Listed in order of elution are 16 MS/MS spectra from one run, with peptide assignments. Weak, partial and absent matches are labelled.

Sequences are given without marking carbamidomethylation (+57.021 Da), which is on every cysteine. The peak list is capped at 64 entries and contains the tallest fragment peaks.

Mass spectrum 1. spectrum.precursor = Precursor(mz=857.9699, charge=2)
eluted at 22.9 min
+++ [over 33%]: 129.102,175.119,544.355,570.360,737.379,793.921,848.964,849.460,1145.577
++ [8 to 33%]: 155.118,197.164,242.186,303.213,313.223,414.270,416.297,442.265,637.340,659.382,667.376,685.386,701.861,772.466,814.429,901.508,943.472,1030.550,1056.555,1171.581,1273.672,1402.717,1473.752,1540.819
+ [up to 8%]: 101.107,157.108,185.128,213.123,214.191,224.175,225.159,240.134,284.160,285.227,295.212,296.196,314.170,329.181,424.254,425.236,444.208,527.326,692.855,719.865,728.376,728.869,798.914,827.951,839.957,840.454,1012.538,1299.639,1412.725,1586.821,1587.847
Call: KIAEKDEELDQLKR
Conf.: toss-up, 50%
Runners-up: KIAEKDEEIDQLKR, toss-up, 50%
These differ only by I and L, which have the same mass.
Ion assignments under the best match: y1 175.119, y2 303.213, y3 416.297, y4 544.355, y5 659.382, y6 772.466, y7 901.508, y8 1030.550, y9 1145.577, y10 1273.672, y10(2+) 637.340, y11 1402.717, y11(2+) 701.861, y12 1473.752, y12(2+) 737.379, y13 1586.821, y13(2+) 793.921, b2 242.186, b3 313.223, b4 442.265, b5 570.360, b6 685.386, b7 814.429, b8 943.472, b9 1056.555, b10 1171.581, b11 1299.639, b12 1412.725, b13 1540.819, y1-H2O 157.108, y4-NH3 527.326, y8-H2O 1012.538, y11-H2O(2+) 692.855, y12-H2O(2+) 728.376, y12-NH3(2+) 728.869, b2-H2O 224.175, b2-NH3 225.159, b3-H2O 295.212, b3-NH3 296.196, b4-H2O 424.254, b4-NH3 425.236, b6-H2O 667.376, a1 101.107, a2 214.191, a3 285.227, a4 414.270, precursor-H2O(2+) 848.964, precursor-NH3(2+) 849.460, internal-IA 185.128, internal-IAE 314.170, internal-AEK 329.181, internal-AEKD 444.208

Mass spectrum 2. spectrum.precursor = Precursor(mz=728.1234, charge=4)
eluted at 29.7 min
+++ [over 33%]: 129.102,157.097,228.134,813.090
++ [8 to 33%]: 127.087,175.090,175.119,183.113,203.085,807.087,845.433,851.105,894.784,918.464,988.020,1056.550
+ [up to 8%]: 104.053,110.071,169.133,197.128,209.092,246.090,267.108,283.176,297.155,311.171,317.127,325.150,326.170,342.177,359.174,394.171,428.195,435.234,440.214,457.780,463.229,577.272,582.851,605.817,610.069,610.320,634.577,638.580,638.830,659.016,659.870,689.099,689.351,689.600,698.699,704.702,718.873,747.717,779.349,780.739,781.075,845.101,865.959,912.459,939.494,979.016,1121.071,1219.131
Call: GVAMNPVEHPFGGGNH(+15.99)QHIGKPSTIRR
Conf.: very likely, 85%
Runners-up: GVAMNPVEHPFGGGNHQH(+15.99)IGKPSTIRR, long shot, 10%
The fragments leave the site open.
PTMs: oxidation on H16; Backbone bonds with an ion: 13 of 26; Source protein: Large ribosomal subunit protein uL2 (RPL8, P62917); Residues whose order the peaks leave open: G1-V2, G12-Q17, H18-I19, G20-R26
Ion assignments under the best match: y1 175.119, y8(2+) 457.780, y10(2+) 582.851, y16(2+) 865.959, y17(2+) 939.494, y18(2+) 988.020, y18(3+) 659.016, y19(2+) 1056.550, y19(3+) 704.702, y20(2+) 1121.071, y20(3+) 747.717, y21(3+) 780.739, y22(2+) 1219.131, y22(3+) 813.090, y23(3+) 851.105, y24(3+) 894.784, y25(3+) 918.464, y25(4+) 689.099, b2 157.097, b3 228.134, b4 359.174, b26(3+) 912.459, y18-H2O(2+) 979.016, a2 129.102, internal-PV-CO 169.133, internal-AM-CO 175.090, internal-PV 197.128, internal-AM 203.085, internal-MN 246.090, internal-EH 267.108, internal-GKP 283.176, internal-NPV 311.171, internal-AMN 317.127, internal-PVE 326.170, internal-NPVE 440.214, internal-PVEH 463.229, immonium M 104.053, immonium H 110.071, y25(4+)+i 689.351, y25(4+)+2i 689.600, y21(3+)+i 781.075

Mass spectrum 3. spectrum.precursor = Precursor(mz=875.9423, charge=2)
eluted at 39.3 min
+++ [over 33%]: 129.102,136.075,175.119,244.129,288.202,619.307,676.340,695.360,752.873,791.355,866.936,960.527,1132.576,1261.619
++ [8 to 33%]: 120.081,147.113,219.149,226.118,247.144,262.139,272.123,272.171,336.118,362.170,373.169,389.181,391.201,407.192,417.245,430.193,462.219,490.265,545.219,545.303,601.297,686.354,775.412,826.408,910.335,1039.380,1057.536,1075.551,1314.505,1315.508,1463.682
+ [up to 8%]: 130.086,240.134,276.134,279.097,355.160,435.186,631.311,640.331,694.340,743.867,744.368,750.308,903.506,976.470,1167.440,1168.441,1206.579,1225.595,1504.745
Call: VFDKEGN(+0.98)GKVMGAELR
Conf.: near certain, 99%
PTMs: deamidation on N7; Backbone bonds with an ion: 12 of 15; Source protein: Myosin light chain 6B (MYL6B, P14649); Residues whose order the peaks leave open: G6-N7, V10-M11, G12-A13
Ion assignments: y1 175.119, y2 288.202, y3 417.245, y5 545.303, y7 775.412, y8 903.506, y9 960.527, y11 1132.576, y12 1261.619, y12(2+) 631.311, y13(2+) 695.360, y14 1504.745, y14(2+) 752.873, y15(2+) 826.408, b2 247.144, b3 362.170, b4 490.265, b5 619.307, b7 791.355, b9 976.470, b11 1206.579, b14 1463.682, y13-H2O(2+) 686.354, y14-H2O(2+) 743.867, b5-H2O 601.297, b10-H2O 1057.536, a2 219.149, precursor-H2O(2+) 866.936, internal-DK 244.129, internal-DKE-H2O 355.160, internal-DKE 373.169, internal-DKEG 430.193, immonium F 120.081, y14-H2O(2+)+i 744.368

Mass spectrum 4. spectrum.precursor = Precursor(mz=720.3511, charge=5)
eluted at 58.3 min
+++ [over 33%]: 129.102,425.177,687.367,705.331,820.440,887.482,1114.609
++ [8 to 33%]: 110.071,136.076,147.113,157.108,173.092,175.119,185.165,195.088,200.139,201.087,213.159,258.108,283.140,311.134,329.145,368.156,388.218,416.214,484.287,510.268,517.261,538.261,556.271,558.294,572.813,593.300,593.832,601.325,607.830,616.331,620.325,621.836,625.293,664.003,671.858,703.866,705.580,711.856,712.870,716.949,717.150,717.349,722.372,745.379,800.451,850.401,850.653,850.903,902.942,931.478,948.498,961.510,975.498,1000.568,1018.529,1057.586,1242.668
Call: AKKDDTDDEIAKYDGKWEVEEMKESKLPGDK
Conf.: toss-up, 60%
Ion assignments: y1 147.113, y4 416.214, y13(2+) 745.379, y15(2+) 902.942, y17(3+) 664.003, b2 200.139, y1-H2O 129.102, precursor-NH3(5+) 716.949, immonium Y 136.076, precursor-NH3(5+)+i 717.150, precursor-NH3(5+)+2i 717.349

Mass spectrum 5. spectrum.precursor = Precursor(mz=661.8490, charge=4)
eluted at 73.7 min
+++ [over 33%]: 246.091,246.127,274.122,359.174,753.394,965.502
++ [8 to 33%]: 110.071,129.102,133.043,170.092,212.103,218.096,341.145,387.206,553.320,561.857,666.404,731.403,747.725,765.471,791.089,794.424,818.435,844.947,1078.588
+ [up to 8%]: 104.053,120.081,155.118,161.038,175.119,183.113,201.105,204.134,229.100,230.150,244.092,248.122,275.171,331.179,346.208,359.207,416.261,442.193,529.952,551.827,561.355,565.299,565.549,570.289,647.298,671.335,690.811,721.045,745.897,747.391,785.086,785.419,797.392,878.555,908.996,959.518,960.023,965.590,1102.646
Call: CIIPNETKTPGAMEHSLVLHQLR
Conf.: near certain, 99%
PTMs: only the fixed ones; Backbone bonds with an ion: 16 of 22; Source protein: Myosin-3 (MYH3, P11055); Residues whose order the peaks leave open: C1-I2, N5-E6, G11-E14, Q21-L22
Ion assignments: y1 175.119, y3 416.261, y4 553.320, y5 666.404, y6 765.471, y7 878.555, y8 965.590, y9 1102.646, y9(2+) 551.827, y13(2+) 745.897, y14(2+) 794.424, y14(3+) 529.952, y15(2+) 844.947, y16(2+) 908.996, y17(2+) 959.518, y19(3+) 721.045, y20(3+) 753.394, y20(4+) 565.299, y21(3+) 791.089, b2 274.122, b3 387.206, y14-H2O(2+) 785.419, a1 133.043, a2 246.127, a3 359.207, internal-PN 212.103, internal-TK 230.150, internal-NE 244.092, internal-PNE 341.145, internal-PNET 442.193, internal-PNETK 570.289, internal-PNETKT 671.335, immonium M 104.053, immonium H 110.071, y20(4+)+i 565.549, y17(2+)+i 960.023
Likely interfering peptide: NMLFSGTNIAAGK, charge 2, m/z 662.34; its peaks: y2 204.134, b2 246.091, y3 275.171, y4 346.208, b3 359.174, y8 731.403, y9 818.435, y10 965.502, y11 1078.588

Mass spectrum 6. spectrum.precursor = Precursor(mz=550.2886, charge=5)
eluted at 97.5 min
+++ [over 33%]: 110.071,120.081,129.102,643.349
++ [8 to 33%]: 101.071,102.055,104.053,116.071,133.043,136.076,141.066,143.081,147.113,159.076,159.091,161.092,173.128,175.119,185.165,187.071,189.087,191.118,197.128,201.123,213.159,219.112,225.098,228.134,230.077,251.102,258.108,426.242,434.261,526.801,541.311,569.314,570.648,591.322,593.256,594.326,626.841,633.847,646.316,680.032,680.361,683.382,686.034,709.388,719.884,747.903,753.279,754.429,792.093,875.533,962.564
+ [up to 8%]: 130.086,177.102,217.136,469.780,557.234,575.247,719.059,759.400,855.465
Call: STGEAFVQFASKEIAENALGKHKER
Conf.: near certain, 99%
PTMs: none; Backbone bonds with an ion: 16 of 24; Source protein: Heterogeneous nuclear ribonucleoprotein H3 (HNRNPH3, P31942); Residues whose order the peaks leave open: S1-T2, G3-F6, S11-K12, G20-K21, H22-E24
Ion assignments: y1 175.119, y4 569.314, y6 754.429, y7(2+) 434.261, y8(2+) 469.780, y9(2+) 526.801, y10(2+) 591.322, y11(2+) 626.841, y12(2+) 683.382, y13(2+) 747.903, y15(2+) 855.465, y15(3+) 570.648, y16(3+) 594.326, y17(3+) 643.349, y18(3+) 686.034, y19(3+) 719.059, b2 189.087, b6 593.256, b6-H2O 575.247, a2 161.092, internal-TG-H2O 141.066, internal-TG 159.076, internal-GE 187.071, internal-AF-CO 191.118, internal-AF 219.112, internal-VQ 228.134, internal-GEA 258.108, immonium Q 101.071, immonium E 102.055, immonium H 110.071, immonium F 120.081

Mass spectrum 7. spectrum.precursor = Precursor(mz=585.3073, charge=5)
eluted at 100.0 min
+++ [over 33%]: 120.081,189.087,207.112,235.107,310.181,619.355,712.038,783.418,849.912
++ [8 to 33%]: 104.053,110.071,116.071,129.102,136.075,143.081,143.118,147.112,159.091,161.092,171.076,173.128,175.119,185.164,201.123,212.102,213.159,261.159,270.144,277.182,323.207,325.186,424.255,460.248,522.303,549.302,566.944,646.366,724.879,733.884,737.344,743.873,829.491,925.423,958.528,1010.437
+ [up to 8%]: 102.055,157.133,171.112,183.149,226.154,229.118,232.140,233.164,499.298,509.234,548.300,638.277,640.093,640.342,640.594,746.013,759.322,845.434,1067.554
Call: SFMPNLVPPKIPDGERVDFDDIHRK
Conf.: very likely, 90%
PTMs: none; Backbone bonds with an ion: 6 of 24; Source protein: Troponin T, cardiac muscle (TNNT2, P45379); Residues whose order the peaks leave open: S1-F2, M3-V7, P8-I11, P12-D13, G14-D21, I22-R24
Ion assignments: y1 147.112, y4(2+) 277.182, y12(2+) 743.873, y14(2+) 849.912, y14(3+) 566.944, y18(2+) 1067.554, y18(3+) 712.038, b2 235.107, y1-H2O 129.102, a2 207.112, internal-PPK 323.207, internal-PNL 325.186, internal-PNLV 424.255, immonium E 102.055, immonium M 104.053, immonium H 110.071, immonium F 120.081

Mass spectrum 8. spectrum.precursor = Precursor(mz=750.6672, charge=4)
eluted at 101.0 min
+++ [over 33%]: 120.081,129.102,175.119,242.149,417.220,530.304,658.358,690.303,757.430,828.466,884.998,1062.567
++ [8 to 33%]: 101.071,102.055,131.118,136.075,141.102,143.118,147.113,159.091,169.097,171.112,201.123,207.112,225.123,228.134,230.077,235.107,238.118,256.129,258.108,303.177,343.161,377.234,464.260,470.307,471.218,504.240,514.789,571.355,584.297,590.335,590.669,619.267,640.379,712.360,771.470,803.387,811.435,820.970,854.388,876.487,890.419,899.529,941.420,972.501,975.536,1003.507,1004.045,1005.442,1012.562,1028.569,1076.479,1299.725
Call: RLTVTSLQETGLKVNQPASFAVQLNGAR isolated at M+1
Conf.: very likely, 90%
PTMs: none; Backbone bonds with an ion: 17 of 27; Source protein: Filamin-C (FLNC, Q14315); Residues whose order the peaks leave open: R1-V4, S6-L7, T10-L12, K13-N15, P17-A18, G26-A27
Ion assignments: y1 175.119, y3 303.177, y4 417.220, y5 530.304, y6 658.358, y7 757.430, y8 828.466, y9 975.536, y10 1062.567, b4 470.307, b5 571.355, b7 771.470, b8 899.529, b9 1028.569, b9(2+) 514.789, b12 1299.725, b15(2+) 820.970, b16(2+) 884.998, b16(3+) 590.335, b19(2+) 1012.562, y8-NH3 811.435, b6-H2O 640.379, b7-H2O(2+) 377.234, b16-NH3(2+) 876.487, b19-NH3(2+) 1004.045, internal-PA-CO 141.102, internal-GL-CO 143.118, internal-PA 169.097, internal-GL 171.112, internal-TV 201.123, internal-SF-CO 207.112, internal-VQ 228.134, internal-SF 235.107, internal-PAS-H2O 238.118, internal-LQ 242.149, internal-PAS 256.129, internal-QE 258.108, immonium Q 101.071, immonium E 102.055, immonium F 120.081, b16(3+)+i 590.669

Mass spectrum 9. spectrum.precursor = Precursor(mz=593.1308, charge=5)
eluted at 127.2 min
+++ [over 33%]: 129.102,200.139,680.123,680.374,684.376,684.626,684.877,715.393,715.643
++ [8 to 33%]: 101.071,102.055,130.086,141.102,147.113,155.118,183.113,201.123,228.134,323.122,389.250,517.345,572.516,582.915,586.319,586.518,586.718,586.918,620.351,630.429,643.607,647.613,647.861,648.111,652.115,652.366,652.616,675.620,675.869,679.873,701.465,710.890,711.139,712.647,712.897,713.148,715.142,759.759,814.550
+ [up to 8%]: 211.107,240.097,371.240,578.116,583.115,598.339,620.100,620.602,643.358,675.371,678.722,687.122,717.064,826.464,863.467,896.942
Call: NLEQTVKDLQHRLDEAEQLALKGGKK
Conf.: very likely, 90%
PTMs: none; Backbone bonds with an ion: 12 of 25; Residues whose order the peaks leave open: N1-L2, E3-Q4, T5-V6, L9-Q10, H11-Q18, G23-K25
Ion assignments: y1 147.113, y4 389.250, y5 517.345, y6 630.429, y7 701.465, y8 814.550, y16(3+) 598.339, y18(3+) 678.722, y19(3+) 717.064, y20(3+) 759.759, y22(3+) 826.464, b2 228.134, y1-H2O 129.102, y1-NH3 130.086, y4-H2O 371.240, y13-H2O(2+) 684.877, b2-NH3 211.107, a2 200.139, immonium Q 101.071, immonium E 102.055

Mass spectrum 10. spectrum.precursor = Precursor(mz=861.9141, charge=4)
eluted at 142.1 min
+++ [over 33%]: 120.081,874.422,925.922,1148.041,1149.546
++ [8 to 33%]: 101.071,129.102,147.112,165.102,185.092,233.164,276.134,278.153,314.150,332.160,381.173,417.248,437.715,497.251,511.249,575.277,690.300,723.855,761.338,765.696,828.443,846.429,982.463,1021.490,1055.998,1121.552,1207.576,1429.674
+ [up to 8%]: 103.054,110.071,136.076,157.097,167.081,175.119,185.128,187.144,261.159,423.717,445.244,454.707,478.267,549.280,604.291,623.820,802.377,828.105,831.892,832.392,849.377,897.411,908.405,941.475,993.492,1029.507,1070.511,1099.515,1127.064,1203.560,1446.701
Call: FRCPEAIFQPSFLGIESSGIHETTFNSIMK isolated at M+1
Conf.: very likely, 90%
PTMs: only the fixed ones; Backbone bonds with an ion: 11 of 29; Source protein: Beta-actin-like protein 2 (ACTBL2, Q562R1); Residues whose order the peaks leave open: F1-E5, P10-I20, T23-N26, S27-I28
Ion assignments: y1 147.112, y2 278.153, y4 478.267, y8 941.475, y9 1070.511, y10 1207.576, y10(2+) 604.291, b5 690.300, b6 761.338, b6(2+) 381.173, b7 874.422, b7(2+) 437.715, b8 1021.490, b8(2+) 511.249, b9 1149.546, b9(2+) 575.277, y1-H2O 129.102, y13-H2O 1446.701, y13-H2O(2+) 723.855, y15-H2O(2+) 831.892, a7 846.429, a8 993.492, a9 1121.552, internal-PS-CO 157.097, internal-PS-H2O 167.081, internal-PS 185.092, internal-AI 185.128, internal-IF-CO 233.164, internal-IF 261.159, internal-FQ 276.134, internal-PSF-H2O 314.150, internal-PSF 332.160, internal-PSFL 445.244, immonium Q 101.071, immonium H 110.071, immonium F 120.081, y15-H2O(2+)+i 832.392

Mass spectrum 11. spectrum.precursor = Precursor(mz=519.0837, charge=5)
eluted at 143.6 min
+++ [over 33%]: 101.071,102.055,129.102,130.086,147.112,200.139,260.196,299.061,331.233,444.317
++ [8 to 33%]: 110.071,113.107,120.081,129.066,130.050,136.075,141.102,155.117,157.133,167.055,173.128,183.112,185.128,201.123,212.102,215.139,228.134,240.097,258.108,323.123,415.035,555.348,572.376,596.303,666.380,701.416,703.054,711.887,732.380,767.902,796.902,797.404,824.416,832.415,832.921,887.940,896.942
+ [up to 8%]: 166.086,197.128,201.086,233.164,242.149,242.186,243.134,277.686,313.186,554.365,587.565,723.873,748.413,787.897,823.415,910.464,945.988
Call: NLEQTVKDLQHRLDEAEQLALK
Conf.: very likely, 90%
PTMs: none; Backbone bonds with an ion: 10 of 21; Residues whose order the peaks leave open: N1-L2, E3-Q4, T5-Q10, H11-E15
Ion assignments: y1 147.112, y2 260.196, y3 331.233, y4 444.317, y5 572.376, y6 701.416, y12(2+) 711.887, y18(3+) 703.054, b2 228.134, b15(2+) 910.464, b16(2+) 945.988, y1-H2O 129.102, y1-NH3 130.086, y2-H2O 242.186, y5-NH3 555.348, a2 200.139, internal-LA-CO 157.133, internal-TV-CO 173.128, internal-TV-H2O 183.112, internal-LA 185.128, internal-EA 201.086, internal-TV 201.123, internal-LE-CO 215.139, internal-EQ-H2O 240.097, internal-LQ 242.149, internal-LE 243.134, internal-EQ 258.108, internal-QLA 313.186, immonium Q 101.071, immonium E 102.055, immonium H 110.071

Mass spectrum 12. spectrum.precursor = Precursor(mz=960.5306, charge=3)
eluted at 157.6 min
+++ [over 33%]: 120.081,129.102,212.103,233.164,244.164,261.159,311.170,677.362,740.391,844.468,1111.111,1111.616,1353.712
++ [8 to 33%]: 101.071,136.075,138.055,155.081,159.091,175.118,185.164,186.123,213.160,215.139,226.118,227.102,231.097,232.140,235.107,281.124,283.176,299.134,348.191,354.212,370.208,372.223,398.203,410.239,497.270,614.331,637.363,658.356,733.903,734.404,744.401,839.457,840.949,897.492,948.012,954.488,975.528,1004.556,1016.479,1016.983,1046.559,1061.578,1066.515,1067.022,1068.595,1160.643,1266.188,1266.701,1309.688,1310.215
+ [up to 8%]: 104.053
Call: IFSPNVVNLTLVDLPGMTKVPVGDQPK isolated at M+1
Conf.: very likely, 90%
PTMs: none; Backbone bonds with an ion: 16 of 26; Source protein: Dynamin-1-like protein (DNM1L, O00429); Residues whose order the peaks leave open: I1-F2, P4-N5, V12-D13, P15-M17, T18-K19, P21-D24, P26-K27
Ion assignments: y2 244.164, y3 372.223, y7 740.391, y8 839.457, y10 1068.595, y13 1353.712, y13(2+) 677.362, y14(2+) 733.903, y16(2+) 840.949, y17(2+) 897.492, y18(2+) 948.012, y19(2+) 1004.556, y20(2+) 1061.578, y21(2+) 1111.111, y22(2+) 1160.643, y24(2+) 1266.188, y24(3+) 844.468, b2 261.159, b3 348.191, b6 658.356, y1-H2O 129.102, y3-H2O 354.212, b25-NH3(2+) 1309.688, a2 233.164, internal-PG 155.081, internal-LV-CO 185.164, internal-PN 212.103, internal-LV 213.160, internal-LT 215.139, internal-QP 226.118, internal-FS 235.107, internal-SPN-H2O 281.124, internal-SPN 299.134, internal-PNV 311.170, internal-SPNV 398.203, internal-PNVV 410.239, internal-PGMTKV 614.331, internal-PNVVNL 637.363, immonium Q 101.071, immonium M 104.053, immonium F 120.081, y14(2+)+i 734.404, y21(2+)+i 1111.616

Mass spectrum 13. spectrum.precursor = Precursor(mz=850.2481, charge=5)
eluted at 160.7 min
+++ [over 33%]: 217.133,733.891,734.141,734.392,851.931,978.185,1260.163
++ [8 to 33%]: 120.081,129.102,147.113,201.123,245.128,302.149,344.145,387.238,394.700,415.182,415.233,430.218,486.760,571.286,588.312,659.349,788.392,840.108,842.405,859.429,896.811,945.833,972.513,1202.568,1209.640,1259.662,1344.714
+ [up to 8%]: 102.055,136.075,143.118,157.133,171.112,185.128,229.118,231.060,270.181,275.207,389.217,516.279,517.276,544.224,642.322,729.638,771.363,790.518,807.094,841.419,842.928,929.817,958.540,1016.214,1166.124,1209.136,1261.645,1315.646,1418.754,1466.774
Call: QFLQAAEAIDDIPFGITSNSDVFSKYQLDKDGVVLFKK
Conf.: very likely, 90%
PTMs: none; Backbone bonds with an ion: 16 of 37; Source protein: Protein disulfide-isomerase (P4HB, P07237); Residues whose order the peaks leave open: Q1-L3, G15-I16, S18-D31, G32-F36
Ion assignments: y1 147.113, y2 275.207, y7 790.518, y21(2+) 1209.136, y22(2+) 1259.662, y22(3+) 840.108, y24(2+) 1344.714, y24(3+) 896.811, y25(3+) 945.833, y26(2+) 1466.774, y26(3+) 978.185, b3 389.217, b4 517.276, b5 588.312, b6 659.349, b7 788.392, b8 859.429, b9 972.513, b11 1202.568, b12 1315.646, y1-H2O 129.102, b5-NH3 571.286, b6-NH3 642.322, b7-NH3 771.363, b8-H2O 841.419, b8-NH3 842.405, internal-GI-CO 143.118, internal-AI-CO 157.133, internal-GI 171.112, internal-AI 185.128, internal-ID-CO 201.123, internal-PF-CO 217.133, internal-ID 229.118, internal-DD 231.060, internal-PF 245.128, internal-PFG 302.149, internal-IDD 344.145, internal-AIDD 415.182, internal-IPFG 415.233, internal-PFGIT 516.279, immonium E 102.055, immonium F 120.081, immonium Y 136.075, y21(2+)+i 1209.640, y22(2+)+i 1260.163

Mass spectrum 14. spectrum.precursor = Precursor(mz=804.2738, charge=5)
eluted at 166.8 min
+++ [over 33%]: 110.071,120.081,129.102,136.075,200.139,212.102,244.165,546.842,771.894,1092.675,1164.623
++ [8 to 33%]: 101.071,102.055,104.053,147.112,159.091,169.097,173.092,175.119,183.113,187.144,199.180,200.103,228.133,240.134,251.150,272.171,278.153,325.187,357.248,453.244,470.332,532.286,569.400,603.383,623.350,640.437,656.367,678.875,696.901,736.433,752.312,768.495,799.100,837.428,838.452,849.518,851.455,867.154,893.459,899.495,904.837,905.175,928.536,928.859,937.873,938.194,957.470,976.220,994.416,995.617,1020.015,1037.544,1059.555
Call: HLQLAIRNDEELNKLLGKVTIAQGGVLPNIQAVLLPK isolated at M+1
Conf.: toss-up, 50%
Runners-up: HLQLAIRNDEELN(+0.98)KLLGKVTIAQGGVLPNIQAVLLPK, long shot, 15%; HLQLAIRN(+0.98)DEELNKLLGKVTIAQGGVLPNIQAVLLPK, long shot, 10%; HLQ(+0.98)LAIRNDEELNKLLGKVTIAQGGVLPNIQAVLLPK, long shot, 5%
Ion assignments under the best match: y1 147.112, y2 244.165, y3 357.248, y4 470.332, y5 569.400, y6 640.437, y7 768.495, y9 995.617, y10 1092.675, y10(2+) 546.842, y11(2+) 603.383, b2 251.150, b25(3+) 904.837, b26(3+) 937.873, y1-H2O 129.102, internal-LPN 325.187, internal-PNIQ 453.244, internal-PNIQAV 623.350, immonium Q 101.071, immonium E 102.055, immonium H 110.071, b25(3+)+i 905.175

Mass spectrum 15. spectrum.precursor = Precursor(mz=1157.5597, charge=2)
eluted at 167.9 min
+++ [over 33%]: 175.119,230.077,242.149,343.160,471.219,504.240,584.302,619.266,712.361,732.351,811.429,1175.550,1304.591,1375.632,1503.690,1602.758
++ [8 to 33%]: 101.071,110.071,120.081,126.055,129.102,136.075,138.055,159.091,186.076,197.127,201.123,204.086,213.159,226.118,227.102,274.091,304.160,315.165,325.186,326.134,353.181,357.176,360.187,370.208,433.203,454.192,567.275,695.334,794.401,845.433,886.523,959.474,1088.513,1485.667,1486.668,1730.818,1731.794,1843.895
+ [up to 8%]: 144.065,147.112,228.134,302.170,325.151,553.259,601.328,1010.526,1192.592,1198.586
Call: NDLQLQVQAESENLLDAEER
Conf.: near certain, 99%
PTMs: none; Backbone bonds with an ion: 18 of 19; Source protein: Myosin-3 (MYH3, P11055); Residues whose order the peaks leave open: N1-D2
Ion assignments: y1 175.119, y2 304.160, y3 433.203, y4 504.240, y5 619.266, y6 732.351, y7 845.433, y8 959.474, y9 1088.513, y10 1175.550, y11 1304.591, y12 1375.632, y13 1503.690, y14 1602.758, y15 1730.818, y16 1843.895, b2 230.077, b3 343.160, b4 471.219, b5 584.302, b6 712.361, b7 811.429, b9 1010.526, y13-H2O 1485.667, y13-NH3 1486.668, b3-H2O 325.151, b3-NH3 326.134, b4-NH3 454.192, b5-NH3 567.275, b6-NH3 695.334, b7-NH3 794.401, a3 315.165, internal-QV 228.134, internal-LQ 242.149, internal-DLQ 357.176, internal-QLQ 370.208, immonium Q 101.071

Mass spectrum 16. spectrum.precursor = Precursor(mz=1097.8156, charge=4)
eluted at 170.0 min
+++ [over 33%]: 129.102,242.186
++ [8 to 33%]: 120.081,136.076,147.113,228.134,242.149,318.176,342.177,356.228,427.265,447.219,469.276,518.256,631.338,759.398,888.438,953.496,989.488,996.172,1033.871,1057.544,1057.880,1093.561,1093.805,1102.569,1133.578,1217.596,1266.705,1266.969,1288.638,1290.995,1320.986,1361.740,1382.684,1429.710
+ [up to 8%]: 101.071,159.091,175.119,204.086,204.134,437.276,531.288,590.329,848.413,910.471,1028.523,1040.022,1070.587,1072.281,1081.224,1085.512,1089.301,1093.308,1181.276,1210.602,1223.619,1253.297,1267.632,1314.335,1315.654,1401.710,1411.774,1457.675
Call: LKNAYEEALDQLETVKRENKNLEQEIADLTEQIAENGK isolated at M+1
Conf.: very likely, 85%
PTMs: none; Backbone bonds with an ion: 20 of 37; Source protein: Myosin-3 (MYH3, P11055); Residues whose order the peaks leave open: L1-K2, A8-E23, Q24-E25
Ion assignments: y1 147.113, y2 204.134, y3 318.176, y4 447.219, y5 518.256, y6 631.338, y7 759.398, y8 888.438, y9 989.488, y10 1102.569, y11 1217.596, y12 1288.638, y13 1401.710, y32(3+) 1223.619, y34(3+) 1320.986, y36(3+) 1382.684, b2 242.186, b3 356.228, b4 427.265, b5 590.329, b7 848.413, b23(3+) 910.471, b25(3+) 996.172, b26(3+) 1033.871, b27(3+) 1057.544, b29(3+) 1133.578, b34(3+) 1314.335, y1-H2O 129.102, precursor-NH3(4+) 1093.308, internal-NL 228.134, internal-QL 242.149, immonium Q 101.071, immonium Y 136.076, b27(3+)+i 1057.880, precursor-NH3(4+)+i 1093.561, precursor-NH3(4+)+2i 1093.805

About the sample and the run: The biological source of the sample is Homo sapiens. Digestion of the proteins employed trypsin. Fragment ions were generated by HCD.